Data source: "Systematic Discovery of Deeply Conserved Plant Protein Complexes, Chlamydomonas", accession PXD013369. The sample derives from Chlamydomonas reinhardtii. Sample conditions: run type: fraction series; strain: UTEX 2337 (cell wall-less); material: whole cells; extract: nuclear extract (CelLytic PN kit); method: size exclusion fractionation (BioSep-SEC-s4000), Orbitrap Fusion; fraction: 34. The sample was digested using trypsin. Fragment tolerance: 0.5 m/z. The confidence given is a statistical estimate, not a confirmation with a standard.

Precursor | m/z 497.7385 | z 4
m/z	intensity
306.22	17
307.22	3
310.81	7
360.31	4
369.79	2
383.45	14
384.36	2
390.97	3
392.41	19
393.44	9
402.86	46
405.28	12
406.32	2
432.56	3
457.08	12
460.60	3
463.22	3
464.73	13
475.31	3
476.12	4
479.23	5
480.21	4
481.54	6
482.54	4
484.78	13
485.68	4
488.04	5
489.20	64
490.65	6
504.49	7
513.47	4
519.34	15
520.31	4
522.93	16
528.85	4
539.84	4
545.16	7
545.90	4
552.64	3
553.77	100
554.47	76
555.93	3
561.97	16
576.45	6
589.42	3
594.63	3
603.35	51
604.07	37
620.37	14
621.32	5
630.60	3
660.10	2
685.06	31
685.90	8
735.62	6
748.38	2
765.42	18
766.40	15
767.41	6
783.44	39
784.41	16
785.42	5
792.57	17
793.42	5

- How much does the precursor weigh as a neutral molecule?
  1986.925 Da, obtained as 4 × (m/z − 1.00728).

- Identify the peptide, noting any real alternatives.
    DKFREC(+57.02)GNVVYTNVMR (0.99)

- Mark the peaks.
  553.77 is b9^2; 603.35 is b10^2; 402.86 is b10^3; 783.44 is y6; 685.06 is b11^2; 392.41 is y6^2; 765.42 is y6-H2O; 306.22 is y2; 792.57 is b13^2; 784.41 is y6+i; 561.97 is b14^3; 519.34 is y4; 620.37 is y5; 405.28 is y3; 457.08 is b11^3; 621.32 is y5+i; 520.31 is y4+i; 406.32 is y3+i

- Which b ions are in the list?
  b9, b10, b11, b13 and b14.

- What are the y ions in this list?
  y2, y3, y4, y5 and y6.